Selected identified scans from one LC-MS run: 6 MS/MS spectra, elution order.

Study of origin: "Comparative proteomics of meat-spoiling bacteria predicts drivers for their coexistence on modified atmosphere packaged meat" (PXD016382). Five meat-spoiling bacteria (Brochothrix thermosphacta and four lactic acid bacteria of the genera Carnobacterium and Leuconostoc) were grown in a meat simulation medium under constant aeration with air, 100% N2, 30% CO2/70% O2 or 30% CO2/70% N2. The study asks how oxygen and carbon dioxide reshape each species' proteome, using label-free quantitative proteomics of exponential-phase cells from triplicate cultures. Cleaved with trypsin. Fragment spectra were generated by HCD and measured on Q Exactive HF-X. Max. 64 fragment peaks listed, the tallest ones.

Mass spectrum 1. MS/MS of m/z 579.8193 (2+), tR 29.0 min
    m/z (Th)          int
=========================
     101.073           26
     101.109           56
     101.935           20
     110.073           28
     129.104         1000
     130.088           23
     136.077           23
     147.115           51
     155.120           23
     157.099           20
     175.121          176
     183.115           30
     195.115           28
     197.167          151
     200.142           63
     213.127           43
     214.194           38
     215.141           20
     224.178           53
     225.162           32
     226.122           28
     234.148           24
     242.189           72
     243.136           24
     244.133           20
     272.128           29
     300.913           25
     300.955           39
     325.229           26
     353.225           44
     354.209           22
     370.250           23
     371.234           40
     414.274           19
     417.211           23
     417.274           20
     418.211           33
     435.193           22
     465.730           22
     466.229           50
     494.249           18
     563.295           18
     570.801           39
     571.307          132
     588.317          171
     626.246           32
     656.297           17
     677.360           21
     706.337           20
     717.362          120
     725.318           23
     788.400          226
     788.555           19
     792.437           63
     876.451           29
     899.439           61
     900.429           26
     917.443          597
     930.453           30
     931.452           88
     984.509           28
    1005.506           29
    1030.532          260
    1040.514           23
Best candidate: KIEAEGLQDR (confidence 99%)
Mods: none
Elemental formula: C48H83N15O18
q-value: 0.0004
Fragment assignments: 101.073 -> immonium Q; 101.109 -> a1; 175.121 -> y1; 214.194 -> a2; 215.141 -> int. IE-CO; 224.178 -> b2-H2O; 225.162 -> b2-NH3; 242.189 -> b2; 243.136 -> int. IE; 353.225 -> b3-H2O; 354.209 -> b3-NH3; 371.234 -> b3; 418.211 -> y3; 588.317 -> y5; 717.362 -> y6; 788.400 -> y7; 899.439 -> y8-H2O; 917.443 -> y8; 984.509 -> b9; 1030.532 -> y9

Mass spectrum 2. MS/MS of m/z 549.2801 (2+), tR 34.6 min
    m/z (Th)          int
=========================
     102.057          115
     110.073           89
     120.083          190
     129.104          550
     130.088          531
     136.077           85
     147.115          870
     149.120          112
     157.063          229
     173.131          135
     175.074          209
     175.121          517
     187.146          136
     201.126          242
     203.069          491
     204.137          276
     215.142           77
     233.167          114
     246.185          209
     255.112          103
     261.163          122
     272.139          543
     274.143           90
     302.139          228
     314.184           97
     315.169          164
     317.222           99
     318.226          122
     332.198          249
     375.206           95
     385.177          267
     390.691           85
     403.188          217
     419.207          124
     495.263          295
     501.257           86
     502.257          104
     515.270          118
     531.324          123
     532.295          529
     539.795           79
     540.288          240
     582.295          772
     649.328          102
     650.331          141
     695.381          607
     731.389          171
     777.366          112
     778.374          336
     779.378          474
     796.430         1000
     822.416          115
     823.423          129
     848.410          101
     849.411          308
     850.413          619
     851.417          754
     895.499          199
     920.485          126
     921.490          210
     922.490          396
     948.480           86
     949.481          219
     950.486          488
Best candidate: SDVTLSYQGK (confidence 90%)
Mods: none
Elemental formula: C47H76N12O18
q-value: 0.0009
Fragment assignments: 129.104 -> y1-H2O; 130.088 -> y1-NH3; 136.077 -> immonium Y; 147.115 -> y1; 175.074 -> a2; 203.069 -> b2; 204.137 -> y2; 274.143 -> a3; 302.139 -> b3; 314.184 -> y3-H2O; 315.169 -> y3-NH3; 332.198 -> y3; 385.177 -> b4-H2O; 403.188 -> b4; 495.263 -> y4; 582.295 -> y5; 695.381 -> y6; 796.430 -> y7; 895.499 -> y8

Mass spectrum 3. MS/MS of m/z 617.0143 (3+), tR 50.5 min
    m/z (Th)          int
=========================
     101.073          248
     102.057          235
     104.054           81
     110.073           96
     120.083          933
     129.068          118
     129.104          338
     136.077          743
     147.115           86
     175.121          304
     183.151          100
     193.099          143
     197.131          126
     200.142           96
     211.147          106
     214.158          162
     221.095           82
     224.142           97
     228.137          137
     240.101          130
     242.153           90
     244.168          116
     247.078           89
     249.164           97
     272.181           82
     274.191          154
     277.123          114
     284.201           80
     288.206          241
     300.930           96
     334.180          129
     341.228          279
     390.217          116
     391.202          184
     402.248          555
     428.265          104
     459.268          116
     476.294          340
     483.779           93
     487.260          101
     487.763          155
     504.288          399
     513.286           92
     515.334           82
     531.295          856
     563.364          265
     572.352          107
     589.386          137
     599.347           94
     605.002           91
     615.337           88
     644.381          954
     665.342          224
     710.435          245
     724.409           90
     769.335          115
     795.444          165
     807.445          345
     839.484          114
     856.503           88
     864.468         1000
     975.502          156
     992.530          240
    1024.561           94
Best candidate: QLKPLFEQGYLEQVR with an M+1 precursor (confidence 99%)
Mods: none
Elemental formula: C85H134N22O24
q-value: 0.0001
Protein: Transcriptional regulator, MarR family (C122C_1382, A0ABM9V709)
Residues: 73-87
Fragment assignments: 101.073 -> a1; 102.057 -> immonium E; 120.083 -> immonium F; 136.077 -> immonium Y; 175.121 -> y1; 183.151 -> int. PL-CO; 193.099 -> int. GY-CO; 200.142 -> int. QV-CO; 211.147 -> int. PL; 214.158 -> a2; 221.095 -> int. GY; 224.142 -> b2-H2O; 228.137 -> int. QV; 242.153 -> b2; 274.191 -> y2; 277.123 -> int. FE; 334.180 -> int. GYL; 402.248 -> y3; 483.779 -> b8-H2O++; 487.260 -> int. PLFE; 487.763 -> y8-H2O++; 513.286 -> y4-H2O; 531.295 -> y4; 563.364 -> b5-NH3; 644.381 -> y5; 710.435 -> b6-NH3; 807.445 -> y6; 839.484 -> b7-NH3; 856.503 -> b7; 864.468 -> y7; 975.502 -> y8-NH3; 992.530 -> y8; 1024.561 -> b9-NH3

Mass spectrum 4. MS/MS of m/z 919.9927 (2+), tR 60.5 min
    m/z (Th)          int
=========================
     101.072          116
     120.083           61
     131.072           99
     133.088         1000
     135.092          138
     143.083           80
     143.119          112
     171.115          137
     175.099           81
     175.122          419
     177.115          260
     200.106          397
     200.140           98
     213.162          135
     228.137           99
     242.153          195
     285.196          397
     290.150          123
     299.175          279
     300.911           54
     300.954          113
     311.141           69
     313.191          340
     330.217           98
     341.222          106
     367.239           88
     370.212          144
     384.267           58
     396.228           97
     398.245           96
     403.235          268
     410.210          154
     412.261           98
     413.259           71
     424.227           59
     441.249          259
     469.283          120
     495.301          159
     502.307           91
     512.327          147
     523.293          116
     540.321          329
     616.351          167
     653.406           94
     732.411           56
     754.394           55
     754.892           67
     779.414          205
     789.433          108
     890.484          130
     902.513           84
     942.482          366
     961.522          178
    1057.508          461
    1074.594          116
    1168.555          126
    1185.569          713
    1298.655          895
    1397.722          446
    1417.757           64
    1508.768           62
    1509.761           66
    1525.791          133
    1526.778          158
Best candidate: AAGLQVLQDYYNVLDR with an M+1 precursor (confidence 99%)
Mods: none
Elemental formula: C82H128N22O26
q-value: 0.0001
Protein: HAD-IIB family hydrolase (C122C_1471, A0A9Q3SW56)
Residues: 199-214
Fragment assignments: 101.072 -> immonium Q; 143.083 -> b2; 143.119 -> int. GL-CO; 171.115 -> int. GL; 175.122 -> y1; 200.106 -> b3; 200.140 -> int. QV-CO; 213.162 -> int. VL; 228.137 -> int. QV; 242.153 -> int. LQ; 285.196 -> a4; 290.150 -> y2; 299.175 -> int. GLQ; 313.191 -> b4; 341.222 -> int. LQV; 370.212 -> int. AGLQ; 398.245 -> int. GLQV; 403.235 -> y3; 413.259 -> a5; 424.227 -> b5-NH3; 441.249 -> b5; 469.283 -> int. QVLQ; 502.307 -> y4; 512.327 -> a6; 523.293 -> b6-NH3; 540.321 -> b6; 616.351 -> y5; 653.406 -> b7; 754.394 -> y12-H2O++; 754.892 -> y12-H2O++ M+1; 779.414 -> y6; 942.482 -> y7; 1057.508 -> y8; 1185.569 -> y9; 1298.655 -> y10; 1397.722 -> y11; 1508.768 -> y12-NH3; 1509.761 -> y12-NH3 M+1; 1525.791 -> y12

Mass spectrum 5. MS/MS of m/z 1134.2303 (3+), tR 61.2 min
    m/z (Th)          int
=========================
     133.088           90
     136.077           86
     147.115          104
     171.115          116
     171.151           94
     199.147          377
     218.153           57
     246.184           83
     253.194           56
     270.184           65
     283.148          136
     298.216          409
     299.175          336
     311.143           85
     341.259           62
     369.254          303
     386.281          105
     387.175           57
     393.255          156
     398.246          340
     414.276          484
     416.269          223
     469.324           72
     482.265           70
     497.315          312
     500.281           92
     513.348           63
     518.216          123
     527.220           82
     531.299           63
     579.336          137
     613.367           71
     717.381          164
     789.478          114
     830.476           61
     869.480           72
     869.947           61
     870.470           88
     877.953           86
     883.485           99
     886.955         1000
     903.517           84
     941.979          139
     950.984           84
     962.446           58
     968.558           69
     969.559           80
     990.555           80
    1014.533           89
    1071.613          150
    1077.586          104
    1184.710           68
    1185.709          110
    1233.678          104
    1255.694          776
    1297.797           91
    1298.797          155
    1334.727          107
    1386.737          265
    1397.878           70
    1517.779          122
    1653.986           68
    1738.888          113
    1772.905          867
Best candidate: YFTDIEETISHGSASGLDAATVGSSNPIWFVK with an M+1 precursor (confidence 90%)
Mods: none
Elemental formula: C153H227N37O51
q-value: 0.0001
Protein: Mevalonate kinase (mvk, A0A9Q3SWJ4)
Residues: 132-163
Fragment assignments: 136.077 -> immonium Y; 147.115 -> y1; 246.184 -> y2; 283.148 -> a2; 311.143 -> b2; 393.255 -> y3; 527.220 -> b4; 579.336 -> y4; 789.478 -> y6; 903.517 -> y7; 962.446 -> b18++; 990.555 -> y8; 1077.586 -> y9; 1233.678 -> y11; 1334.727 -> y12

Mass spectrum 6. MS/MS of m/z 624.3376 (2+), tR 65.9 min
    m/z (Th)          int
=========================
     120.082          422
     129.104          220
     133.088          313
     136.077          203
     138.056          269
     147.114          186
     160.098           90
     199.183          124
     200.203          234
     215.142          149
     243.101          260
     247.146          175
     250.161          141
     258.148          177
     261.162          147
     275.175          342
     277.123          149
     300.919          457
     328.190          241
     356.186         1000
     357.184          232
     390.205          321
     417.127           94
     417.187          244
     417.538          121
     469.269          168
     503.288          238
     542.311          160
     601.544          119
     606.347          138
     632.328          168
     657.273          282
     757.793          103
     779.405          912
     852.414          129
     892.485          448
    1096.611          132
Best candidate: [Formyl]-DVLLFELDQK (confidence 85%); alternatively another sequence or form (confidence 15%)
Mods: formylation on the N-terminus
Elemental formula: C57H90N12O19
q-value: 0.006
Protein: Aldehyde-alcohol dehydrogenase (adhE, A0AB35G039)
Residues: 342-351
Fragment assignments: 120.082 -> immonium F; 129.104 -> y1-H2O; 147.114 -> y1; 243.101 -> b2; 258.148 -> y2-NH3; 261.162 -> int. LF; 275.175 -> y2; 277.123 -> int. FE; 328.190 -> a3; 356.186 -> b3; 390.205 -> y3; 469.269 -> b4; 503.288 -> y4; 632.328 -> y5; 779.405 -> y6; 892.485 -> y7